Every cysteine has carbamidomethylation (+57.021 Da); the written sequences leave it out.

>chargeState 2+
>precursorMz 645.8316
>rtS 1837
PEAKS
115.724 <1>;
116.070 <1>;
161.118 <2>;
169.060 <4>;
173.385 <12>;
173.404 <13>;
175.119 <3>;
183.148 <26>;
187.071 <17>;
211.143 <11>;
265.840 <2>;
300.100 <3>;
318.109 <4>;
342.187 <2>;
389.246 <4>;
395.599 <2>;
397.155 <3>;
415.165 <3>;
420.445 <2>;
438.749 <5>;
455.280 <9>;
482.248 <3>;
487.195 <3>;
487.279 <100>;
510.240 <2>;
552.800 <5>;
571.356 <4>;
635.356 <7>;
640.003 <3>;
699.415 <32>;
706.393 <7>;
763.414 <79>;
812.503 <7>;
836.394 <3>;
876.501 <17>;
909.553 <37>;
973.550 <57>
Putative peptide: EGMPIGAM(+15.99)VTLR
ID confidence: 99%
Chemical formula: C54H95N15O17S2 | Calculated mass: 1289.6472 Da | Matched intensity: 90% | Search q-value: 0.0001 | Source protein: Large ribosomal subunit protein uL5 (rplE, A0A0D8FXN9) | Location: 88-99 | Stretches of unproven order: E1-G2, M8-V9, T10-L11
Ions assigned:
b2-H2O	169.060
y1	175.119
int PI-CO	183.148
b2	187.071
int PI	211.143
b3-H2O	300.100
b3	318.109
int MPI	342.187
y3	389.246
b4-H2O	397.155
b4	415.165
y8^2	438.749
y9-CH4SO^2	455.280
y9^2	487.279
b5-H2O	510.240
y10^2	552.800
y5-CH4SO	571.356
y5	635.356
y7-CH4SO	699.415
y6	706.393
y7	763.414
y8-CH4SO	812.503
y8	876.501
y9-CH4SO	909.553
y9	973.550

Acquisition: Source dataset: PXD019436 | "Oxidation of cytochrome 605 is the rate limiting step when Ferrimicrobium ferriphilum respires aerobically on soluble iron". Species of origin: Ferrimicrobium acidiphilum DSM 19497. Recorded for this sample: run type: fraction series; strain: DSM 19497; material: cells; fraction: basic reverse phase fraction 08. Proteolysis was carried out with trypsin. The measurements used Orbitrap Fusion as the mass spectrometer and HCD for fragmentation.